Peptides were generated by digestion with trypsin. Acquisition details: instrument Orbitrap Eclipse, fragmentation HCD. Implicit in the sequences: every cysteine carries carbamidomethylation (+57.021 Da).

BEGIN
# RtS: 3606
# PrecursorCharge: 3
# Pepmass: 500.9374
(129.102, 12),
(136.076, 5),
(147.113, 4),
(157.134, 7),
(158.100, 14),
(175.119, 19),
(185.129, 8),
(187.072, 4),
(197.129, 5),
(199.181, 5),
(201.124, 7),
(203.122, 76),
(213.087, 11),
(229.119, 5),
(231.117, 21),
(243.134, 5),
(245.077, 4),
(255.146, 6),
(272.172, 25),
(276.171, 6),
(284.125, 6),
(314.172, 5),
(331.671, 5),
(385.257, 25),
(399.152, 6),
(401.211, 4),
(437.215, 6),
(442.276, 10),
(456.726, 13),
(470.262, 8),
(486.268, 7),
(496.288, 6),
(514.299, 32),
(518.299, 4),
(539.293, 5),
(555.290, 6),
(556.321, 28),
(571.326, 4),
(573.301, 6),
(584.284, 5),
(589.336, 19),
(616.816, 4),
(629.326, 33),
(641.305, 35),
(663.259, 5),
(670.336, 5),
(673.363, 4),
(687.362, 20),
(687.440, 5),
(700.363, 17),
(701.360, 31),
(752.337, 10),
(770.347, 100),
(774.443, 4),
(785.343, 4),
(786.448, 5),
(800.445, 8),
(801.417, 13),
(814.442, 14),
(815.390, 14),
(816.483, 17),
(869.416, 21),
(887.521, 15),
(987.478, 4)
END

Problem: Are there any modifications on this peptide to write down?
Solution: None to report.

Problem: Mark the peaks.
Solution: 175.119 [y1], 385.257 [y3], 442.276 [y4], 486.268 [b4], 539.293 [y5-17], 555.290 [b5-18], 556.321 [y5], 573.301 [b5], 670.336 [y6-17], 673.363 [a6], 687.362 [y6], 701.360 [b6], 786.448 [a7], 800.445 [y7], 814.442 [b7]

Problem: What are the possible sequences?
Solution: RDTLSQLMNGPIR
Confidence: 0.98

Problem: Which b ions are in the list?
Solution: b4, b5, b6 and b7.

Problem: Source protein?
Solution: Carboxypeptidase (Scpep1, G3H1D5), residues 306 to 318.

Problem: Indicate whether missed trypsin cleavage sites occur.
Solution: Missed cleavages: 1; C-terminal to R1.